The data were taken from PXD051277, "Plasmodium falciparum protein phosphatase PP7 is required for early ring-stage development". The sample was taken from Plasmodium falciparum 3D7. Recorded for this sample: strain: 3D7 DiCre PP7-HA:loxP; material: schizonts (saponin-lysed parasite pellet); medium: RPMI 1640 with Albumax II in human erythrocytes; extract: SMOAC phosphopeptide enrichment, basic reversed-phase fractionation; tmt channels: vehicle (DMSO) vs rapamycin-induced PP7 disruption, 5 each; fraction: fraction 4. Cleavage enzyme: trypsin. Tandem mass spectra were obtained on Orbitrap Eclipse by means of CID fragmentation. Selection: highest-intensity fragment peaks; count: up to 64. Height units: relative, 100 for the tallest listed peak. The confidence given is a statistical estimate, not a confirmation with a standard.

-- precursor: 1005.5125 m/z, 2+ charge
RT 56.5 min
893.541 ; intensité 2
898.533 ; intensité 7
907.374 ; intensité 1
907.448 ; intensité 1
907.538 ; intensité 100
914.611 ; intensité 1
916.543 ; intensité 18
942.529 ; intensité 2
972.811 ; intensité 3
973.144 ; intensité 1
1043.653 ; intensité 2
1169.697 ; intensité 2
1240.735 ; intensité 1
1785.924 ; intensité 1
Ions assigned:
m/z 914.611: b4
m/z 1043.653: b5
m/z 1169.697: b7-98
m/z 1240.735: b8-98
Potential peptides:
1. [TMT6plex]-VVK[TMT6plex]EEGS[Phospho]AS[Phospho]EK[TMT6plex] (highly likely)
Modifications: a TMT 6/10/11-plex tag on the N-terminus, a TMT 6/10/11-plex tag on K3, phosphorylation on S7, phosphorylation on S9 and a TMT 6/10/11-plex tag on K11; Molecular formula: C72[13C]12H145N16[15N]3O32P2; Intensity explained: 4%; Backbone bonds with an ion: 2 of 10; Species: Plasmodium falciparum; Order not shown by the fragments: V1-E4, G6-K11